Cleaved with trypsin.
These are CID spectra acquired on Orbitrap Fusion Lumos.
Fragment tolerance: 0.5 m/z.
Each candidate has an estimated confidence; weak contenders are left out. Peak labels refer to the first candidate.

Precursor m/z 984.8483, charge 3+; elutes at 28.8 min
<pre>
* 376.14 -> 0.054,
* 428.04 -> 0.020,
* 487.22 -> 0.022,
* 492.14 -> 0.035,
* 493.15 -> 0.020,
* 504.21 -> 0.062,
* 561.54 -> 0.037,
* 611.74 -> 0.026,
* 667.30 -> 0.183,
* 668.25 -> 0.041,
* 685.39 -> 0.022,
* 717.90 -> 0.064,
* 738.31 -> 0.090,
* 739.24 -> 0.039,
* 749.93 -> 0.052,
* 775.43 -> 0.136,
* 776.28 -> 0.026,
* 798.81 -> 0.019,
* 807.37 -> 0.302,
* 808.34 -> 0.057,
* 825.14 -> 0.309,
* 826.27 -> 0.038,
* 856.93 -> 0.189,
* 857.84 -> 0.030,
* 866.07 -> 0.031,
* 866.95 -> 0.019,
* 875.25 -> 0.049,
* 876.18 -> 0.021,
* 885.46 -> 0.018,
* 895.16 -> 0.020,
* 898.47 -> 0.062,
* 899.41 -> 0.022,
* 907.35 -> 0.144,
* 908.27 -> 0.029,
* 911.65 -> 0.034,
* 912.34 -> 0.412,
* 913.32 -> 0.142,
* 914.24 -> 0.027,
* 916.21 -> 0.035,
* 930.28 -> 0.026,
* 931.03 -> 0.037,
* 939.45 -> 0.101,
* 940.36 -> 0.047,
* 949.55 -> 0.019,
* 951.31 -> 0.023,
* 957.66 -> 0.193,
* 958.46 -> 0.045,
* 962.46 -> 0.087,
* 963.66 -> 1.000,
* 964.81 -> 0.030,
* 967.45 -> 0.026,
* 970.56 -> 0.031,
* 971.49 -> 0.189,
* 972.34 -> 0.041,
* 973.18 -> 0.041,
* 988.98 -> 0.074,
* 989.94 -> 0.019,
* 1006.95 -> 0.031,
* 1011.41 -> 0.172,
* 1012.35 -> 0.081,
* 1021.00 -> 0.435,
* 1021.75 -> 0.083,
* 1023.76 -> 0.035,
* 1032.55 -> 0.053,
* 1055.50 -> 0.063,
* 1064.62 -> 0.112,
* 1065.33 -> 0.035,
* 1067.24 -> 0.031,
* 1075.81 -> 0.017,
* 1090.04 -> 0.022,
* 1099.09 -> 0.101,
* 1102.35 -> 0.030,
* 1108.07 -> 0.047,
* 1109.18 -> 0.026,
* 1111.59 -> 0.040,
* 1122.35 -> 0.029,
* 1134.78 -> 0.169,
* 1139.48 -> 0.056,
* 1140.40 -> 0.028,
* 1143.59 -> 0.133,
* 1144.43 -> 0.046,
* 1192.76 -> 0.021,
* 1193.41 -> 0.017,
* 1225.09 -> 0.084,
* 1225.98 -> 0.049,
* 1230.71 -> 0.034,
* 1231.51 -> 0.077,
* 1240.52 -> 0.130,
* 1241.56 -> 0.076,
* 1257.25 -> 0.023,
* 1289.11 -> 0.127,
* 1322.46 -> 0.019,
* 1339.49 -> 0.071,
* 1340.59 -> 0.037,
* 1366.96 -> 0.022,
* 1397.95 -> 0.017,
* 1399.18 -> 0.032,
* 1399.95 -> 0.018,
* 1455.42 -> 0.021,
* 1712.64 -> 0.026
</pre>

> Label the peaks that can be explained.
376.14 y1
504.21 y2
667.30 y3
738.31 y4
825.14 y5
912.34 y6
1011.41 y7
1139.48 y8
1240.52 y9
492.14 b2
807.37 b10++
971.49 b13++
1021.00 b14++
1064.62 b15++
1108.07 b16++
1143.59 b17++
1225.09 b18++
962.46 b13-H2O++
1099.09 b16-H2O++
856.93 b11++ or y13-H2O++
907.35 b12++ or y14-H2O++
1134.78 b17-H2O++ or b17-NH3++
1289.11 b19++ or y19++
668.25 y3 13C
739.24 y4 13C
826.27 y5 13C
913.32 y6 13C
1012.35 y7 13C
1140.40 y8 13C
1241.56 y9 13C

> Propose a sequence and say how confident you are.
* [+229.1629]-M[+15.9949]DK[+229.1629]NASTFEDVTQVSSAYQK[+229.1629] - 99%

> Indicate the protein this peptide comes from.
Src substrate cortactin (CTTN, Q14247), residues 317 to 336.

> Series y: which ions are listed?
y1, y2, y3, y4, y5, y6, y7, y8 and y9.